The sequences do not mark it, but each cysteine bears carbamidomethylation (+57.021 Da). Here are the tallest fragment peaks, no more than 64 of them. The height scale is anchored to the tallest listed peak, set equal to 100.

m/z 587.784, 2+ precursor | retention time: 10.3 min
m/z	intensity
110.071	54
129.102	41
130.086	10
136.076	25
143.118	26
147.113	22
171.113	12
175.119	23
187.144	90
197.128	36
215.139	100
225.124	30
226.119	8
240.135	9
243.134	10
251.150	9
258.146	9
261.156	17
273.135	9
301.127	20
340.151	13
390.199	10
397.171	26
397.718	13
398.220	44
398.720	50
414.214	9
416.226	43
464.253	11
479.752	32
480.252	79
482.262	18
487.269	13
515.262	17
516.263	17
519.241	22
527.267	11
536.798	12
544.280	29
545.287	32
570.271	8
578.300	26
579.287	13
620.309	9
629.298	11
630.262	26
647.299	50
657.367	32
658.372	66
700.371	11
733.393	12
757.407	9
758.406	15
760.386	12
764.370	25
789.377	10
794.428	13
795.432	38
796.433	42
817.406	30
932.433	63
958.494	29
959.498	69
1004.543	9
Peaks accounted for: {"a2": 215.14, "y8": 932.43, "y5": 647.30, "y1-H2O": 129.10, "y7": 817.41, "b2-H2O": 225.12, "b4-H2O": 397.17, "y4": 519.24, "y1": 147.11, "y2": 261.16, "b3-H2O": 340.15, "y6": 760.39, "y3": 390.20, "b2": 243.13, "y1-NH3": 130.09}
Sequences that fit: {"ELDGIQEENK": "99%"}
Monoisotopic mass: 1173.5513 Da
Precursor neutral mass: 1173.553 Da
Order not fixed by the main ion series: E1-L2
Apparently also in the isolation window: TIYHLQPSGR [z=2] - y1 175.12, y4 416.23, b4 515.26, y5 544.28, y6 657.37, y7 794.43

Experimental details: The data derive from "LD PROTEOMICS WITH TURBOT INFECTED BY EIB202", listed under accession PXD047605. The sample was taken from Scophthalmus maximus. Sample conditions: material: liver lipid droplets; time: 48 hours post-injection; treatment: PBS injection (control). enzyme=trypsin. Setup: Q Exactive HF, HCD.